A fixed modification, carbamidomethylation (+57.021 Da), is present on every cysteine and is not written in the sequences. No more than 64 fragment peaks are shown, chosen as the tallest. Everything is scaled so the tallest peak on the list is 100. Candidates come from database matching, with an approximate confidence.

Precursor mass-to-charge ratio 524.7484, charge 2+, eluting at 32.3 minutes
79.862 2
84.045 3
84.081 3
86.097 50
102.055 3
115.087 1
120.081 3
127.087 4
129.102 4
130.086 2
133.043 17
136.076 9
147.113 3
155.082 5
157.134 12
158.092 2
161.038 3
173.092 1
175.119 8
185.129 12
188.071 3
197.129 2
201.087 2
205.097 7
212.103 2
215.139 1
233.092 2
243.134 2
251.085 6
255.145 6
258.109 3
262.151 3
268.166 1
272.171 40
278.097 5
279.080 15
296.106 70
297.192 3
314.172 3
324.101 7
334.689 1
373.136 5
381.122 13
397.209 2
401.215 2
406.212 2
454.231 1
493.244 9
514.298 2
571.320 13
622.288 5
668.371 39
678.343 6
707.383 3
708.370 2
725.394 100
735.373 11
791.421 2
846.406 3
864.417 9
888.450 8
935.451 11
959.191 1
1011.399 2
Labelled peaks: 725.394 y7; 296.106 a2; 86.097 imm L/I; 272.171 y2; 668.371 y6; 133.043 a1; 571.320 y5; 381.122 b3; 136.076 imm Y; 888.450 y8; 175.119 y1; 324.101 b2; 255.145 y2-17; 155.082 internal GP; 127.087 internal GP-28; 84.045 imm E-18; 102.055 imm E; 707.383 y7-18; 514.298 y4; 397.209 internal PGLE; 243.134 internal LE; 708.370 y7-17; 401.215 y3; 212.103 internal GPG; 158.092 y1-17; 334.689 y6^2; 268.166 internal PGL; 215.139 internal LE-28
Best match: CYGPGLEPR
P(correct): 99%
Also possible: none
Calculated mass: 1047.4808 Da | Explained intensity: 71% | Stretches of unproven order: none

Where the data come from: The origin of the sample is Schistosoma mansoni. Sample conditions: material: esophageal fragment; time: adult, 45 days after mouse infection. The protease used was trypsin.